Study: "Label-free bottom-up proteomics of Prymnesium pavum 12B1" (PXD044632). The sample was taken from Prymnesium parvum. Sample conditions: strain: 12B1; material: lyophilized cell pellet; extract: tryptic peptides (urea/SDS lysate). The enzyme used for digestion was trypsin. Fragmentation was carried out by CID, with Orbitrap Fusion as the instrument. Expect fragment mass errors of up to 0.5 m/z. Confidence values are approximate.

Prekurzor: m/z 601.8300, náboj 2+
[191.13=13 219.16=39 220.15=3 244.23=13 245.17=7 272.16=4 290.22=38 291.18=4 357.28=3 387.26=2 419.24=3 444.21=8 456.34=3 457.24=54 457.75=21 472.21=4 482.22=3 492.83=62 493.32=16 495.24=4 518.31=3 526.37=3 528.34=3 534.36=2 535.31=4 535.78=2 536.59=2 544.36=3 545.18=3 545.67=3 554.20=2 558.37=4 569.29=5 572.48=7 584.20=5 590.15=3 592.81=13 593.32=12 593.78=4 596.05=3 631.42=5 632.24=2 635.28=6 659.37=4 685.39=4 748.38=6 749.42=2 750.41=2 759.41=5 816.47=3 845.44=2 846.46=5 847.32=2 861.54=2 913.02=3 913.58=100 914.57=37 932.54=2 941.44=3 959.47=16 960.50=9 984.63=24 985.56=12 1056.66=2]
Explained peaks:
244.23 y2
357.28 y3
572.48 y5
685.39 y6
816.47 y7
913.58 y8
457.24 y8(2+)
984.63 y9
492.83 y9(2+)
528.34 y10(2+)
219.16 b2
290.22 b3
387.26 b4
518.31 b5
631.42 b6
759.41 b7
846.46 b8
959.47 b9
1056.66 b10
272.16 b3-18
191.13 a2
592.81 precursor-18(2+)
632.24 b6 M+1
847.32 b8 M+1
914.57 y8 M+1
960.50 b9 M+1
985.56 y9 M+1
Proposed peptides: {"FAAPMLQSLPK": "confident, 99%"}
Formula: C56H91N13O14S; Monoisotopic mass: 1201.6529 Da; Explained intensity: 74%; Protein: Mitogen-activated protein kinase (AB1Y20_002178, A0AB34J770); Protein positions: 252-262; Neutral mass: 1201.645 Da; Order taken from the database: none